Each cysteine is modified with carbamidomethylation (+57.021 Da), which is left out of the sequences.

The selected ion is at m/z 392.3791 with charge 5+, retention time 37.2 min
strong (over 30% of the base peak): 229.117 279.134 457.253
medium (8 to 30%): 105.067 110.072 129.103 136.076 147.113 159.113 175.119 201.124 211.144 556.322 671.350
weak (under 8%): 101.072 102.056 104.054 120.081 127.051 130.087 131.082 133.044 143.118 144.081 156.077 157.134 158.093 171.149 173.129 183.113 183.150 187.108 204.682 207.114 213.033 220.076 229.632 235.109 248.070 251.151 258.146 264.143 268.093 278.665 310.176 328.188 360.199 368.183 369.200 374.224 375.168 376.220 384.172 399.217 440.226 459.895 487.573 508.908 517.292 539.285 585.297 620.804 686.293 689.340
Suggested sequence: SCSVM(+15.99)HEALHNHYTQK
Confidence: 0.85
Alternative assignments: none
Chemical formula: C81H124N26O27S2
Theoretical neutral mass: 1956.8571 Da
Backbone bonds with an ion: 7 of 15
Neutral mass: 1956.859 Da
Order not fixed by the main ion series: S1-C2, S3-V4, E7-H12, T14-Q15
Assigned peaks:
mz,ion
101.07,immonium Q
102.06,immonium E
104.05,immonium M
110.07,immonium H
129.10,y1-H2O
130.09,y1-NH3
133.04,immonium C(cam)
136.08,immonium Y
147.11,y1
220.08,a2
248.07,b2
258.15,y2-NH3
376.22,y3
459.90,y11³⁺
508.91,y12³⁺
539.29,y4
620.80,y10²⁺
689.34,y11²⁺

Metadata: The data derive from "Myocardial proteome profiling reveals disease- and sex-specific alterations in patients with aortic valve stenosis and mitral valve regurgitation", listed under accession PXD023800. Sample from Homo sapiens. Experimental condition: run type: pooled QC; method: Q Exactive HF-X, label-free data-dependent acquisition, unfractionated. The sample was digested using trypsin. Fragmentation was done with HCD.